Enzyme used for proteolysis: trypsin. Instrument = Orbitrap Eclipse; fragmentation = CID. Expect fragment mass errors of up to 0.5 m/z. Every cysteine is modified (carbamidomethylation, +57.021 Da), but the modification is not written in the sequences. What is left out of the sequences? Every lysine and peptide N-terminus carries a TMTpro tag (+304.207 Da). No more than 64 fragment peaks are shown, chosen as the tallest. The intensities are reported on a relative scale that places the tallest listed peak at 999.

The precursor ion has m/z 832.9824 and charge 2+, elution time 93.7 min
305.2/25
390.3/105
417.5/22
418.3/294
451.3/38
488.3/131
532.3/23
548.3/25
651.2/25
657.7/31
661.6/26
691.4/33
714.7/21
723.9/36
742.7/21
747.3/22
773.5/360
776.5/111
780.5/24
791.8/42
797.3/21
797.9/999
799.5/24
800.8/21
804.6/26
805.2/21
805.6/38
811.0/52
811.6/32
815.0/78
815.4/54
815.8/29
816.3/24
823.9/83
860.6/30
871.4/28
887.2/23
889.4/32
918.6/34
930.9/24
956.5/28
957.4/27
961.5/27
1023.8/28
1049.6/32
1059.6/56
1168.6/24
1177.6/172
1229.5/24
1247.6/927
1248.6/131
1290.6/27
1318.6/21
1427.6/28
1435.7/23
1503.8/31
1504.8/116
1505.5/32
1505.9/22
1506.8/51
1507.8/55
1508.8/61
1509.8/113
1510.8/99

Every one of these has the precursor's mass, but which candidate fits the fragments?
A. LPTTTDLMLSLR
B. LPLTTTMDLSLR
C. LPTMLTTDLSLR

Option C.

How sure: very strong
Peak labels: 390.3 (a1), 418.3 (b1), 488.3 (y4), 823.9 (precursor-18^2), 860.6 (b5), 918.6 (y8), 961.5 (b6), 1049.6 (y9), 1177.6 (b8), 1247.6 (y11), 1248.6 (y11+i), 1290.6 (b9)